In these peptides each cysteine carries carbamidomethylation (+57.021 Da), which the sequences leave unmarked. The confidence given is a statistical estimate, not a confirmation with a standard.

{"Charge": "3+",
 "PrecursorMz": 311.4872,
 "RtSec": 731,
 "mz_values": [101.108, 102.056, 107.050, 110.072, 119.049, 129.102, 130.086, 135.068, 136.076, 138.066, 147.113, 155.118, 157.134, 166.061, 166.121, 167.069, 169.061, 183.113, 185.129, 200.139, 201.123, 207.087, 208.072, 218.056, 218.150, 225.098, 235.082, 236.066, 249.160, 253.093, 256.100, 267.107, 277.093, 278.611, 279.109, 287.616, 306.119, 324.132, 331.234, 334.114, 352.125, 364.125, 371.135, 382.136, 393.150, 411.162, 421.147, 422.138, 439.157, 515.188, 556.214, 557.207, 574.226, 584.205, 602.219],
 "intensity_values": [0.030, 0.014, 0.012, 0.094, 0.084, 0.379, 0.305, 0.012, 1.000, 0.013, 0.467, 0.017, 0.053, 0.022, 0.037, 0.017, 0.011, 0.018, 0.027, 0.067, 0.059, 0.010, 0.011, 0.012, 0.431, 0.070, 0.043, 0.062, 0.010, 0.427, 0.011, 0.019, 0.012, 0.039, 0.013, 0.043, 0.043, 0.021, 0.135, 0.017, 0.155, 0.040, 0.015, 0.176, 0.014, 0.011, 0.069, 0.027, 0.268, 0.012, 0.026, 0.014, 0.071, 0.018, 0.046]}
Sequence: DHEGYLAK 99%
Modifications: none
Calculated monoisotopic mass: 931.4399 Da
Explained intensity: 86%
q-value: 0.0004
Measured neutral mass: 931.440 Da
Order taken from the database: D1-H2
Annotated peaks:
101.11	K immonium
102.06	E immonium
110.07	H immonium
129.10	y1-18
130.09	y1-17
136.08	Y immonium
147.11	y1
157.13	int(LA-28)
166.12	y3^2
185.13	int(LA)
200.14	y2-18
201.12	y2-17
218.15	y2
225.10	a2
235.08	b2-18
253.09	b2
267.11	int(HE)
306.12	int(HEG-18)
324.13	int(HEG)
331.23	y3
364.13	b3-18
382.14	b3
411.16	a4
421.15	b4-18
439.16	b4
574.23	a5
584.21	b5-18
602.22	b5

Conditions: The digesting enzyme was trypsin. Precursors were fragmented using HCD; instrument: Q Exactive HF.